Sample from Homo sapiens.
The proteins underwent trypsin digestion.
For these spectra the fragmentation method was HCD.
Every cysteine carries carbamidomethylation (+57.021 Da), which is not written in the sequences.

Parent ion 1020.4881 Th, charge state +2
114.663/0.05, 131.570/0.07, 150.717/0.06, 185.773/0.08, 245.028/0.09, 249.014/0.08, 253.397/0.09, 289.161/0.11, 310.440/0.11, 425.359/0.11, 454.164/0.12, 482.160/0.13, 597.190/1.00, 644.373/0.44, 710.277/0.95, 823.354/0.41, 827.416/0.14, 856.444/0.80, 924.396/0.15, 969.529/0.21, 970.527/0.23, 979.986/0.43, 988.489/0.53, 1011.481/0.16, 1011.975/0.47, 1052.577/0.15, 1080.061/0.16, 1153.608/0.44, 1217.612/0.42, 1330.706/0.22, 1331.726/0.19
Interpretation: NDDHDLLTM[Oxidation]LPDEILNR
Match confidence: 99%
Close rivals: nothing close
Modified residues: oxidation on M9
Elemental formula: C85H138N24O32S
Precursor error: -0.6 ppm
Cleavages seen: 9 of 16
From protein: Factor associated with metabolism and energy (CCDC198, Q9NVL8)
Species: Homo sapiens
Measured neutral mass: 2038.962 Da
Order not fixed by the main ion series: N1-H4, P11-D12, E13-L15, N16-R17
Assignments: 289.161 is y2 | 454.164 is a4 | 482.160 is b4 | 597.190 is b5 | 644.373 is y5 | 710.277 is b6 | 823.354 is b7 | 856.444 is y7 | 924.396 is b8 | 969.529 is y8 | 970.527 is y8 iso1 | 988.489 is precursor-CH4SO++ | 1011.481 is precursor-H2O++ | 1011.975 is precursor-NH3++ | 1217.612 is y10 | 1330.706 is y11